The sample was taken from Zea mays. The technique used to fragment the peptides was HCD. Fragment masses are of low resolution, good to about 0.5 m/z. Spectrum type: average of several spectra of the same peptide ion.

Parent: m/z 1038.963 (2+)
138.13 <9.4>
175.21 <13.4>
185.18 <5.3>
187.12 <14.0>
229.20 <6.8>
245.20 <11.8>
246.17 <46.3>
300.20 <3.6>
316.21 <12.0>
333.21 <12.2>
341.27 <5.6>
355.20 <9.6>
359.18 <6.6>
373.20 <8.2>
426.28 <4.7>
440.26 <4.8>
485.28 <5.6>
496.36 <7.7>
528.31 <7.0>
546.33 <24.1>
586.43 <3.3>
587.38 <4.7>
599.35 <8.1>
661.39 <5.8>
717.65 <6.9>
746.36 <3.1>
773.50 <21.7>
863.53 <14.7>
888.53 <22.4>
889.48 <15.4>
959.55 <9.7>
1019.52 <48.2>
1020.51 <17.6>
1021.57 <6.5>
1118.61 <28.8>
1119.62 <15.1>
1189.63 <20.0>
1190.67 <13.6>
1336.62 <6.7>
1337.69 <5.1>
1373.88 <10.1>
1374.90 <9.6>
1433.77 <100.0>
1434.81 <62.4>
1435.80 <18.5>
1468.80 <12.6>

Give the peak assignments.
mz,ion
175.21,y1
246.17,y2
773.50,y7
1019.52,y9
1118.61,y10
1336.62,y12
1433.77,y13
717.65,y13^2
959.55,b10
229.20,y2-NH3
528.31,y5-NH3
586.43,y11-H2O^2
440.26,b5-H2O
373.20,a4
888.53,y8 or b9
1189.63,y11 or b12
1020.51,y9+i
1119.62,y10+i
1337.69,y12+i
1434.81,y13+i

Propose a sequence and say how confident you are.
- VGDEGGEPFAVMDEVPSDAR (99%)

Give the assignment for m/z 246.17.
The peak at m/z 246.17 belongs to y2, i.e. the last 2 residues (AR), charge 1+.

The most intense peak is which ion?
m/z 1433.77 is assigned as y13, that is, the last 13 residues (PFAVMDEVPSDAR), charge 1+.